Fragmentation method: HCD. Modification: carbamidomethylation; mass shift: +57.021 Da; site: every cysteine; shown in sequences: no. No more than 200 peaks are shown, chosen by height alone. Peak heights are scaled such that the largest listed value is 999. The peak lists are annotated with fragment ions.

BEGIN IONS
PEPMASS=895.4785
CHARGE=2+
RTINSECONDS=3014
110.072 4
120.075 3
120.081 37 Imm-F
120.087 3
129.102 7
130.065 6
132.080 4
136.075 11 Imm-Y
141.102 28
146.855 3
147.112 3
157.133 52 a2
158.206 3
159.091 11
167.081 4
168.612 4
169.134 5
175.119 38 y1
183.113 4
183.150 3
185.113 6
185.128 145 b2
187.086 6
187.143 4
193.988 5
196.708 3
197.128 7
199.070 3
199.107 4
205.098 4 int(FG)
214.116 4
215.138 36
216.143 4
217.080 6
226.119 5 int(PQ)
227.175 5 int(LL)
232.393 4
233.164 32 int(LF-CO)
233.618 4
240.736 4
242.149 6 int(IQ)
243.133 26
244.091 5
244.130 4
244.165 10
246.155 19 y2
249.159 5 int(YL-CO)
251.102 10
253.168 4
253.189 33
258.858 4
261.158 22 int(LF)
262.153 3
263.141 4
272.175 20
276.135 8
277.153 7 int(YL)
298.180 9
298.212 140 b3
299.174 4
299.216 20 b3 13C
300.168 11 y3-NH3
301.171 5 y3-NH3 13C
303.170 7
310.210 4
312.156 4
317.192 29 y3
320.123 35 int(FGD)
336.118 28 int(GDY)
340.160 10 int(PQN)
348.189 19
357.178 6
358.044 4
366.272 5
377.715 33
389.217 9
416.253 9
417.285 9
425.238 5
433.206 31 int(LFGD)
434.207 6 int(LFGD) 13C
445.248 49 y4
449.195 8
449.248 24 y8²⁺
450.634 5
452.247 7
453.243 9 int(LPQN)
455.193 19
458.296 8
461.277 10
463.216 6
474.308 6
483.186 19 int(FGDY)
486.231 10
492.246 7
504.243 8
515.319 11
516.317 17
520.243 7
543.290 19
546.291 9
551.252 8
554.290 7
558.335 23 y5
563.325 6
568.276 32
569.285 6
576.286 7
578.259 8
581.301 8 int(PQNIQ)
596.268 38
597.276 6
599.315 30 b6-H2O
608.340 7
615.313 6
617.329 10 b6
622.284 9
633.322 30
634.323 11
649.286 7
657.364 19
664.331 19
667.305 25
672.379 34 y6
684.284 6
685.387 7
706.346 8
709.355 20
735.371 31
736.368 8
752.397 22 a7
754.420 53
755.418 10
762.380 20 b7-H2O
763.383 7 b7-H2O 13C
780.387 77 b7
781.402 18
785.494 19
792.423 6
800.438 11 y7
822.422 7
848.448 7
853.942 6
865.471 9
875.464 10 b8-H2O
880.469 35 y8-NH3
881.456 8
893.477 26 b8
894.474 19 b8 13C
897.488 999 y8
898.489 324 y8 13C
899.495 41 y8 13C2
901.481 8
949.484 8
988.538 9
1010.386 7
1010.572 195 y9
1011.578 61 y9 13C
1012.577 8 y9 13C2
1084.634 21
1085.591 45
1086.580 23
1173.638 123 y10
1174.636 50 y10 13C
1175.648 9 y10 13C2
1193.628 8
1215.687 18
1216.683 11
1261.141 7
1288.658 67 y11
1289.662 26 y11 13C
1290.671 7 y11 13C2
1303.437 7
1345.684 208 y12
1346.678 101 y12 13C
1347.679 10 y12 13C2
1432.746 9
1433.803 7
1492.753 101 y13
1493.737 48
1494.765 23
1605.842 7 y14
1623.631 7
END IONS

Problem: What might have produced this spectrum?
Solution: ALLFGDYLPQNIQAAR (confidence 0.99)

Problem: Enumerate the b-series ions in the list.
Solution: b2, b3, b6, b7 and b8.